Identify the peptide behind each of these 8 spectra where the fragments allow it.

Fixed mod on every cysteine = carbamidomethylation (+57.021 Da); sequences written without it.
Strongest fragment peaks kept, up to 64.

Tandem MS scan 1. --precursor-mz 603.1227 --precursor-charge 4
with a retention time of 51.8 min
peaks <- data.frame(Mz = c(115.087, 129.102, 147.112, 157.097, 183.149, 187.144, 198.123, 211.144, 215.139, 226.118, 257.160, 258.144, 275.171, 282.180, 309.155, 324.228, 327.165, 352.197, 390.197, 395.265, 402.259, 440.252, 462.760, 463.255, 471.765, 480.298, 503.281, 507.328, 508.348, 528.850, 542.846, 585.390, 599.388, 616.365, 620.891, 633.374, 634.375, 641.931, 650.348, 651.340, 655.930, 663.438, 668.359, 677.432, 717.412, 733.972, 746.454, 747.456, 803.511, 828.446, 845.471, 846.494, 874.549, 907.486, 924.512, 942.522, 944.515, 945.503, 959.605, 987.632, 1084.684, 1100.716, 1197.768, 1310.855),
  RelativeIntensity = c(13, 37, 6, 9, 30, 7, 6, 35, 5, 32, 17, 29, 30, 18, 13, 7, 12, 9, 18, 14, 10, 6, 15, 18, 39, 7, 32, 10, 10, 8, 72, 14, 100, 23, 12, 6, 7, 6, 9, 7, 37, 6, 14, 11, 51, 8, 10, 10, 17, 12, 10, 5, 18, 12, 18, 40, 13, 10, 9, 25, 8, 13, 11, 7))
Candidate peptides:
1) PRLLKTHLPLALLPQTLLDQK at M+1 90%
Bond coverage: 11 of 20; Order not shown by the fragments: P1-L8, P9-A11
Ions assigned:
- 129.102: y1-18
- 147.112: y1
- 257.160: y2-18
- 258.144: y2-17
- 275.171: y2
- 282.180: int(PLA)
- 309.155: int(PQT-18)
- 324.228: int(LPL)
- 327.165: int(PQT)
- 352.197: int(THL)
- 390.197: y3
- 395.265: int(LPLA)
- 440.252: int(LPQT)
- 462.760: y8-18^2+
- 463.255: y8-17^2+
- 471.765: y8^2+
- 503.281: y4
- 508.348: int(PLALL)
- 616.365: y5
- 620.891: b11^2+
- 668.359: int(PQTLLD)
- 677.432: b12^2+
- 717.412: y6
- 828.446: y7-17
- 845.471: y7
- 924.512: y8-18
- 942.522: y8
- 959.605: b8

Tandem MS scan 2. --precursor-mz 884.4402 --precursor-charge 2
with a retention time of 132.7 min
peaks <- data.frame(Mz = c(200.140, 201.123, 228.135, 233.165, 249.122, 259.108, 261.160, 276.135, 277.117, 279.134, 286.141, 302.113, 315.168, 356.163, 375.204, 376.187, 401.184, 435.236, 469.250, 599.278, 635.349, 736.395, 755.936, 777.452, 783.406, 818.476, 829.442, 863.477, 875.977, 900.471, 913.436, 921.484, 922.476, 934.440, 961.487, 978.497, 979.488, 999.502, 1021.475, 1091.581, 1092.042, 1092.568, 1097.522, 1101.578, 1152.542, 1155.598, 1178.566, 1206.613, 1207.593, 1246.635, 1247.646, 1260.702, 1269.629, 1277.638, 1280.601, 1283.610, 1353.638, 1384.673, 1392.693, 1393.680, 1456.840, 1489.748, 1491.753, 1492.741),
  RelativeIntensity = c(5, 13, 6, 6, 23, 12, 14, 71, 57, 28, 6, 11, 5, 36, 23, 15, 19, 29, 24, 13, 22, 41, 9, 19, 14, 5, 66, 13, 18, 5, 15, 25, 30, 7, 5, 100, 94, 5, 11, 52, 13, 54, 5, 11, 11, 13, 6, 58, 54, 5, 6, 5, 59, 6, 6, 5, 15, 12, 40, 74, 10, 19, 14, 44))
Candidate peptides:
1) FQVWDLGGQ[+0.9840]TSIRPY 65%
2) FQ[+0.9840]VWDLGGQTSIRPY 30%
Ions assigned for the first candidate:
- 228.135: int(LGG)
- 259.108: b2-17
- 276.135: b2
- 279.134: y2
- 286.141: int(DLG)
- 375.204: b3
- 401.184: int(VWD)
- 435.236: y3
- 635.349: y5
- 736.395: y6
- 922.476: y8
- 961.487: y9-18
- 979.488: y9
- 1092.568: y10
- 1207.593: y11
- 1393.680: y12
- 1489.748: b13
- 1492.741: y13

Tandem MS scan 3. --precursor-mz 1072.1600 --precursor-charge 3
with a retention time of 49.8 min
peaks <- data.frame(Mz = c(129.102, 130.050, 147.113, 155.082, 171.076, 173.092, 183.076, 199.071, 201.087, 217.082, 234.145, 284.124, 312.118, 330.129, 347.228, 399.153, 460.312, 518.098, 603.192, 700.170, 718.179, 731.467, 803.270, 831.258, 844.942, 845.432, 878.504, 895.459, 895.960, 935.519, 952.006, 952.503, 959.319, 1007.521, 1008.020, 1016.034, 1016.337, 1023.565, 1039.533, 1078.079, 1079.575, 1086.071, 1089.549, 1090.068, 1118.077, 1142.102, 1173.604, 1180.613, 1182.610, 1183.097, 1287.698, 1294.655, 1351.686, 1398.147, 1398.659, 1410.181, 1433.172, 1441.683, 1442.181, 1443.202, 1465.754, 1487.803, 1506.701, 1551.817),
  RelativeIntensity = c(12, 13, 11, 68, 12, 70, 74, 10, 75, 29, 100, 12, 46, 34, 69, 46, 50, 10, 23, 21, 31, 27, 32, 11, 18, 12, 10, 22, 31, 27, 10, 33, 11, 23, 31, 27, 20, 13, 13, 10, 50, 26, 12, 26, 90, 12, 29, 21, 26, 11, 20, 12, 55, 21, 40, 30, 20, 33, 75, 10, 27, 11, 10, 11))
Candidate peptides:
1) SESCDCLQGFQLTHSLGGGTGSGM[+15.9949]GTLLISK 90%
Bond coverage: 19 of 30; Order not shown by the fragments: S1-E2, S3-Q8, S15-L16, G21-S22, G25-L27
Ions assigned:
- 129.102: y1-18
- 147.113: y1
- 199.071: b2-18
- 217.082: b2
- 234.145: y2
- 347.228: y3
- 460.312: y4
- 731.467: y7
- 844.942: y18^2+
- 878.504: y8
- 895.459: y19^2+
- 895.960: y19^2+ M+1
- 935.519: y9
- 952.006: y20^2+
- 1007.521: y21-17^2+
- 1008.020: y21-17^2+ M+1
- 1016.034: y21^2+
- 1079.575: y11
- 1086.071: y23-64^2+
- 1089.549: y22^2+
- 1118.077: y23^2+
- 1173.604: y24-17^2+
- 1180.613: y12
- 1287.698: y15-64
- 1294.655: y14
- 1351.686: y15
- 1487.803: y17-64
- 1551.817: y17

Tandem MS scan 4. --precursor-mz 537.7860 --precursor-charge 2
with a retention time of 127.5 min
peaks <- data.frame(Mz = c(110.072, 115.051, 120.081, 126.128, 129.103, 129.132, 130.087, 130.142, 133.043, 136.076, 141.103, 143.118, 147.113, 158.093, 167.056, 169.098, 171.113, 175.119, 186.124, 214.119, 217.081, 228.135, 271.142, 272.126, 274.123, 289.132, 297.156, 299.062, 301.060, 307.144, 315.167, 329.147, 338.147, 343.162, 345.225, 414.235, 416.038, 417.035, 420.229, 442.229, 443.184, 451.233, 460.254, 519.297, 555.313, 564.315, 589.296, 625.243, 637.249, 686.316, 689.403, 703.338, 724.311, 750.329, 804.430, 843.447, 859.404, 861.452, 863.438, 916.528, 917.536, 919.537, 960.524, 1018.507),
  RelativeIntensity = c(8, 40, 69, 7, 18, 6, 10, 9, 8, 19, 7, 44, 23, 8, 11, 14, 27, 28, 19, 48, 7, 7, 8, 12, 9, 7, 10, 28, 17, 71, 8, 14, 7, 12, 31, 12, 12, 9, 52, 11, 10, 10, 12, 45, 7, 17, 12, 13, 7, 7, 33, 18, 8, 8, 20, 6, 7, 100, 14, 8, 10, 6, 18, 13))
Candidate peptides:
1) [+43.0058]-AVGDGIVLCK 99%
Bond coverage: 8 of 9; Order not shown by the fragments: G5-I6
Ions assigned:
- 115.051: b1
- 129.103: y1-18
- 130.087: y1-17
- 133.043: immonium C(cam)
- 143.118: int(GI-28)
- 147.113: y1
- 171.113: int(GI)
- 186.124: a2
- 214.119: b2
- 271.142: b3
- 272.126: int(VGD)
- 274.123: int(LC)
- 289.132: y2-18
- 307.144: y2
- 329.147: int(VGDG)
- 343.162: int(GDGI)
- 420.229: y3
- 519.297: y4
- 689.403: y6
- 804.430: y7
- 843.447: y8-18
- 861.452: y8
- 960.524: y9

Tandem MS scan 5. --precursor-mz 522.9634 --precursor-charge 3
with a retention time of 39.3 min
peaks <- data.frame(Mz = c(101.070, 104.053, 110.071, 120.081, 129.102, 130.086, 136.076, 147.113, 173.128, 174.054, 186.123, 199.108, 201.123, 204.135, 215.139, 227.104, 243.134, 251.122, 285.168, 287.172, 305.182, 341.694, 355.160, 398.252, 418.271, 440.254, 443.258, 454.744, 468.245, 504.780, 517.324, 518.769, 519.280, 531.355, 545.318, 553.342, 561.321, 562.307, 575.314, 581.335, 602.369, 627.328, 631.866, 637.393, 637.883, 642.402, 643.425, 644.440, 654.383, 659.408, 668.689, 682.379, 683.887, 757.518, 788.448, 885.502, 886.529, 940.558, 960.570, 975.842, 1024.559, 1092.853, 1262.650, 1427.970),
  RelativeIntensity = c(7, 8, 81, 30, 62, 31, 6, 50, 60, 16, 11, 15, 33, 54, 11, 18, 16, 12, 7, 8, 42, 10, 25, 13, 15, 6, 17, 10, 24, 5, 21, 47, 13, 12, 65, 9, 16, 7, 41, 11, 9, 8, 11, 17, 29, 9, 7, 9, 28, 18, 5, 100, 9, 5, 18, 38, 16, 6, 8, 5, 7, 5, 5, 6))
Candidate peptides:
1) RQLFHPEQLITGK 70%
2) RQIFHPEQLITGK 25%
Ions assigned for the first candidate:
- 101.070: immonium Q
- 110.071: immonium H
- 120.081: immonium F
- 129.102: y1-18
- 130.086: y1-17
- 147.113: y1
- 186.123: y2-18
- 199.108: int(PE-28)
- 201.123: y4-17^2+
- 204.135: y2
- 215.139: int(IT)
- 227.104: int(PE)
- 285.168: b2
- 287.172: y3-18
- 305.182: y3
- 341.694: b5^2+
- 355.160: int(PEQ)
- 398.252: b3
- 418.271: y4
- 443.258: y8^2+
- 454.744: b7^2+
- 468.245: int(PEQL)
- 517.324: a4
- 518.769: b8^2+
- 531.355: y5
- 545.318: b4
- 575.314: b9^2+
- 581.335: int(PEQLI)
- 631.866: b10^2+
- 654.383: a5
- 659.408: y6
- 682.379: b5
- 788.448: y7
- 885.502: y8

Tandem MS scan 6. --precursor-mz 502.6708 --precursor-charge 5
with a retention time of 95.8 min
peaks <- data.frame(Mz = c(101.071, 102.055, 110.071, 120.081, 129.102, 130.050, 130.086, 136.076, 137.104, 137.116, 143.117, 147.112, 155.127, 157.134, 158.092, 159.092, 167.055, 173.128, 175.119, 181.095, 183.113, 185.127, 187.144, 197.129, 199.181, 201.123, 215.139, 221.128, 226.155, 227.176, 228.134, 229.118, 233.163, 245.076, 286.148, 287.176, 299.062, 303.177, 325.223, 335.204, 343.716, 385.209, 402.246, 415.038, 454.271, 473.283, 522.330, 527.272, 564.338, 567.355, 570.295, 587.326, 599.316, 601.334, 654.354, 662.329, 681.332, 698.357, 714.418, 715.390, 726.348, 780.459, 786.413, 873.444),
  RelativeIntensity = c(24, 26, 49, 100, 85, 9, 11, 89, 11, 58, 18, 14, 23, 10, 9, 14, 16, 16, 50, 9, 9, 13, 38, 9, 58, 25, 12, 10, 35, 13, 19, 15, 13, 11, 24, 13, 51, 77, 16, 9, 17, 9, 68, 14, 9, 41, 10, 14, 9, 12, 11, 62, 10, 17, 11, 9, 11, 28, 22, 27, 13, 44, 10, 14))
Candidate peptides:
1) PKVEFLLNAHSSKDEVQNAVQR 98%
Bond coverage: 11 of 21; Order not shown by the fragments: P1-K2, L7-V16
Ions assigned:
- 101.071: immonium Q
- 102.055: immonium E
- 110.071: immonium H
- 120.081: immonium F
- 158.092: y1-17
- 175.119: y1
- 199.181: int(LL-28)
- 201.123: int(VE-28)
- 226.155: b2
- 227.176: int(LL)
- 228.134: int(LN)
- 229.118: int(VE)
- 245.076: int(DE)
- 286.148: y2-17
- 303.177: y2
- 325.223: b3
- 402.246: y3
- 454.271: b4
- 473.283: y4
- 570.295: y5-17
- 587.326: y5
- 601.334: b5
- 698.357: y6-17
- 714.418: b6
- 715.390: y6

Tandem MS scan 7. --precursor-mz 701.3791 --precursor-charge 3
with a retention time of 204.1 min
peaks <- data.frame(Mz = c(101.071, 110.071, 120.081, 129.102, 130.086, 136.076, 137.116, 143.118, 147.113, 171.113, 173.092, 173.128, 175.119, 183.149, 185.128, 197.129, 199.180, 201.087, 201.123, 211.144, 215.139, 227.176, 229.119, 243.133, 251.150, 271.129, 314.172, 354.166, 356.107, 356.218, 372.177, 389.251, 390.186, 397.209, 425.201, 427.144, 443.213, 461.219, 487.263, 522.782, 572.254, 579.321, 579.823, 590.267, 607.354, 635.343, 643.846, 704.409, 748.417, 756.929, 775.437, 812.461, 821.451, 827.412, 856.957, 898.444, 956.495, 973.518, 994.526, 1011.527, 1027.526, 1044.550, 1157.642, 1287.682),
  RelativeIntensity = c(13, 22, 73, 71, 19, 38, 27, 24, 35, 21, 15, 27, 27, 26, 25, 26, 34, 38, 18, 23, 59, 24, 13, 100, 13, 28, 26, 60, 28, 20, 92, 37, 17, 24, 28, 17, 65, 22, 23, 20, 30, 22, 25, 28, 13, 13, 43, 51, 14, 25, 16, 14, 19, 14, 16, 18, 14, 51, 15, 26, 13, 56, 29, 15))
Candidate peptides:
1) [+42.0106]-YLAAEILELAGNAARDNKK 99%
Bond coverage: 8 of 18; Order not shown by the fragments: Y1-A4, G11-D16, N17-K18
Ions assigned:
- 129.102: y1-18
- 130.086: y1-17
- 136.076: immonium Y
- 147.113: y1
- 314.172: int(AEI)
- 356.218: int(EIL)
- 389.251: y3
- 487.263: y9^2+
- 522.782: y10^2+
- 579.321: y11^2+
- 579.823: y11^2+ M+1
- 643.846: y12^2+
- 748.417: y14-17^2+
- 756.929: y14^2+
- 821.451: y15^2+
- 956.495: y9-17
- 973.518: y9
- 1027.526: y10-17
- 1044.550: y10
- 1157.642: y11

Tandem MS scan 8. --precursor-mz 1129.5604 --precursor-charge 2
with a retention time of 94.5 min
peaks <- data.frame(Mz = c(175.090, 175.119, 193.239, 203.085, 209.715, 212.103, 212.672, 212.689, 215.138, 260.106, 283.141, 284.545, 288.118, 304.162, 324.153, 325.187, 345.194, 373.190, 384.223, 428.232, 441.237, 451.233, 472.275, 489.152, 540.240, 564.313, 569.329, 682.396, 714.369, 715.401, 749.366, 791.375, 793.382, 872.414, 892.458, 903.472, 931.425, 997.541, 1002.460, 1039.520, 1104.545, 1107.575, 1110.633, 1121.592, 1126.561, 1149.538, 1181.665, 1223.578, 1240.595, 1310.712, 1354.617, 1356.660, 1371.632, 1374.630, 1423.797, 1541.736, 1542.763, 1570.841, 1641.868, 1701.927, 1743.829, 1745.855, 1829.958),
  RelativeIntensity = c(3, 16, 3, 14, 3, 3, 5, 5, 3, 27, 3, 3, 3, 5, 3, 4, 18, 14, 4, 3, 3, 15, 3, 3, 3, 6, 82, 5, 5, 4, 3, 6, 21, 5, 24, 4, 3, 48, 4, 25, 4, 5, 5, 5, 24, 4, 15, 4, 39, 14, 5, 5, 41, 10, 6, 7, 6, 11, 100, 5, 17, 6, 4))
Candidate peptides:
1) [+42.0106]-GISSKAMGIMNSFVNDIFER 85%
Bond coverage: 12 of 19; Order not shown by the fragments: G1-K5, A6-M7, G8-I9, N15-D16
Ions assigned:
- 175.119: y1
- 260.106: int(AMG)
- 304.162: y2
- 373.190: int(AMGI)
- 451.233: y3
- 564.313: y4
- 793.382: y6
- 872.414: y15^2+
- 892.458: y7
- 1039.520: y8
- 1126.561: y9
- 1223.578: y10-17
- 1240.595: y10
- 1354.617: y11-17
- 1371.632: y11
- 1541.736: y13
- 1743.829: y15

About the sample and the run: organism=Homo sapiens. Fragmentation was done with HCD.